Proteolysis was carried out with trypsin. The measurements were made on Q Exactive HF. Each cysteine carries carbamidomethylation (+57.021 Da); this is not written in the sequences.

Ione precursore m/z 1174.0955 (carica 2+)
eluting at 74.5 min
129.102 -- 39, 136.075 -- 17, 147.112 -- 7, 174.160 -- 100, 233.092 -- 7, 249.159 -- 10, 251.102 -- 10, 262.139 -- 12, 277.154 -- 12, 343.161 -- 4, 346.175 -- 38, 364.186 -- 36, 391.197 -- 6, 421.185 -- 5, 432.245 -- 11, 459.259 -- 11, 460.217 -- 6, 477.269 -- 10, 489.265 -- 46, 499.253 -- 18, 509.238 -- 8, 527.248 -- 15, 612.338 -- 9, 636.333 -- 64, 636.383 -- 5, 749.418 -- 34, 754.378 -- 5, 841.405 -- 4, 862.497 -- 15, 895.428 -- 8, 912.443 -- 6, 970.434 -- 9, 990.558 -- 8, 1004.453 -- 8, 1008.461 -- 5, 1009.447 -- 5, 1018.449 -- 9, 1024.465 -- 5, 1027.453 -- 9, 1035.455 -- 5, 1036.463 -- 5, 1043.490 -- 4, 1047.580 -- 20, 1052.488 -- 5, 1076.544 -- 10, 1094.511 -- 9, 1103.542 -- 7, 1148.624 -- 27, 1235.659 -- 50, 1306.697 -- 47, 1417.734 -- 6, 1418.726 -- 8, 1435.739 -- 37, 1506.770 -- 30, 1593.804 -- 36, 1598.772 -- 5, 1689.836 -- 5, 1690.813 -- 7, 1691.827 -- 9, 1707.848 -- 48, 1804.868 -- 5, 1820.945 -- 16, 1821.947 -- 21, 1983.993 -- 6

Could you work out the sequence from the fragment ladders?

At charge 2+, a precursor m/z of 1174.0955 gives a neutral mass of 2346.176 Da.

y ions: C-terminus first, starting mass water plus a proton (19.018):
y1 147.112: +128.094 = K
y2 262.139: +115.027 = D
y4 432.245: +170.106 = a gap, perhaps A + V, or G + L/I
y5 489.265: +57.020 = G
y6 636.333: +147.068 = F
y7 749.418: +113.085 = L/I
y8 862.497: +113.079 = L/I
y9 990.558: +128.061 = Q
y10 1047.580: +57.022 = G
y11 1148.624: +101.044 = T
y12 1235.659: +87.035 = S
y13 1306.697: +71.038 = A
y14 1435.739: +129.042 = E
y15 1506.770: +71.031 = A
y16 1593.804: +87.034 = S
y17 1707.848: +114.044 = N
y18 1820.945: +113.097 = L/I
y19 1983.993: +163.048 = Y
Going from the last y ion to the whole peptide (MH+): 363.19 = an unread stretch

The b ladder begins at 1.007 (a proton) and is read from the N-terminus:
b2 251.102: +250.095 = a gap, perhaps S + Y
b3 364.186: +113.084 = L/I
b4 527.248: +163.062 = Y
b6 754.378: +227.130 = a gap, perhaps A + R, or L/I + N, or Q + V
b7 841.405: +87.027 = S
b8 912.443: +71.038 = A
b ion 1598.772: +686.329 = an unread stretch

Reading, N- to C-terminus: <250.095>LYLNSAEASTGQLLFG<170.106>DK (unresolved stretches are given as masses). Each L may be isoleucine.

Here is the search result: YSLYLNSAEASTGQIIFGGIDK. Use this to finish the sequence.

250.095 = YS (calculated 250.095)
170.106 = GI (calculated 170.106)
The whole peptide comes to 2346.174 Da, against 2346.176 measured.

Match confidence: 0.99
Fragment assignments: y6 636.333, y12 1235.659, y17 1707.848, y13 1306.697, y5 489.265, y1-H2O 129.102, b3-H2O 346.175, y14 1435.739, y16 1593.804, b3 364.186, y7 749.418, y15 1506.770, y11 1148.624, y18 13C 1821.947, y10 1047.580, a4 499.253, Imm-Y 136.075, y18 1820.945, y8 862.497, b4 527.248, y2 262.139, int LY 277.154, y4 432.245, int SLYL 477.269, int LY-CO 249.159, b2 251.102, y17-NH3 13C 1691.827, b10-H2O 1094.511, y14-H2O 13C 1418.726, y9 990.558, b4-H2O 509.238, b2-H2O 233.092, y17-NH3 1690.813, y1 147.112, int YLN 391.197, b8 912.443, y14-H2O 1417.734, y19 1983.993, b6 754.378, y17-H2O 1689.836, b9-NH3 1024.465, b15 1598.772, b7 841.405, int GGID 343.161